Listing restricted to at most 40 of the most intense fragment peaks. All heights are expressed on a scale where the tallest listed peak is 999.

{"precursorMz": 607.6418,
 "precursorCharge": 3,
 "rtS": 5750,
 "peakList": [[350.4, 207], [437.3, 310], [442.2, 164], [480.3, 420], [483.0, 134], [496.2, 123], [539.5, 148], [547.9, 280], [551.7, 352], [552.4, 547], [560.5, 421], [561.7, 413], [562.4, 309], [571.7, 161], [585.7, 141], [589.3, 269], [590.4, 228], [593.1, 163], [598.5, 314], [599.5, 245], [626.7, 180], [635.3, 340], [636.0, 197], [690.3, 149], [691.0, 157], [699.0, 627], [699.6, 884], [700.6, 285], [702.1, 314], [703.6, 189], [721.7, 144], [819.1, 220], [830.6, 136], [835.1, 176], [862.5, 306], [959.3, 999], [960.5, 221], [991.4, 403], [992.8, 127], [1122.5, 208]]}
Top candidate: ALEQFLQEYFDGNLK[Label:13C(6)] 99%
Chemical formula: C78[13C]6H123N19O26 | Error: -2.9 ppm | Share of listed intensity explained: 61% | Organism: Mus musculus | Measured neutral mass: 1819.904 Da | Order taken from the database: A1-L2, E3-Q4, N13-L14
Fragment ions: 959.3 -> b8; 699.6 -> y6; 552.4 -> y5; 560.5 -> y9++; 480.3 -> b8++; 991.4 -> y8; 635.3 -> b10++; 702.1 -> b6; 437.3 -> y4; 862.5 -> y7; 700.6 -> y6 iso1; 589.3 -> b5; 960.5 -> b8 iso1; 819.1 -> y13++; 1122.5 -> b9; 350.4 -> y6++; 835.1 -> b14++; 442.2 -> b4; 690.3 -> y11++; 721.7 -> b12++; 496.2 -> y8++

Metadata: The sample is from Mus musculus. The sample: strain: TtT/GF; material: cultured cells; silac mix: vehicle (light) and TGFβ (heavy); fraction: fraction 2. Cleavage enzyme: trypsin. Acquisition was done on LTQ Orbitrap. Fragment masses are of low resolution, good to about 0.5 m/z.